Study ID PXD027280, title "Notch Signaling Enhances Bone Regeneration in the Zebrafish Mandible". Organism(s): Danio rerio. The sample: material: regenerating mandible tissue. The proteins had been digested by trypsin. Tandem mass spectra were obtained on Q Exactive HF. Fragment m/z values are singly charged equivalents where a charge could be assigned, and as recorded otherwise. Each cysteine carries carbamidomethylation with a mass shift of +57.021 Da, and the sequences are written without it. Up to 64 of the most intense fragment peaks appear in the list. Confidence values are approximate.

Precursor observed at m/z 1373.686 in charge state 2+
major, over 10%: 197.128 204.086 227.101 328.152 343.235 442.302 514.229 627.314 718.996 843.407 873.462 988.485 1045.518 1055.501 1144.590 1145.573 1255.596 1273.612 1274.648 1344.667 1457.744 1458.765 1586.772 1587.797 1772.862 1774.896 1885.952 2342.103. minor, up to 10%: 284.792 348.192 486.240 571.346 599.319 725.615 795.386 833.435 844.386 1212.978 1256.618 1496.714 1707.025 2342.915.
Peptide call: TVFPETWIWELAEVGDSGSAEVPVK
Posterior probability: 99%
Mods: none | Elemental formula: C127H188N28O40 | Calculated monoisotopic mass: 2745.3538 Da | Intensity explained: 74% | Backbone bonds with an ion: 14 of 24 | From protein: Alpha-2-macroglobulin precursor (a2m2d, A0AB13A9Y3) | Protein positions: 724-748 | Organism: Danio rerio | Neutral mass: 2745.357 Da
Fragment annotation: y3 at 343.235 | y4 at 442.302 | y5 at 571.346 | y9 at 873.462 | y10 at 988.485 | y11 at 1045.518 | y12 at 1144.590 | y13 at 1273.612 | y14 at 1344.667 | y15 at 1457.744 | y16 at 1586.772 | y17 at 1772.862 | y18 at 1885.952 | b3 at 348.192 | y13-H2O at 1255.596 | y13-NH3 at 1256.618 | b7-H2O at 843.407 | internal VP at 197.128 | internal PE at 227.101 | internal PET at 328.152 | internal PETW at 514.229 | internal PETWI at 627.314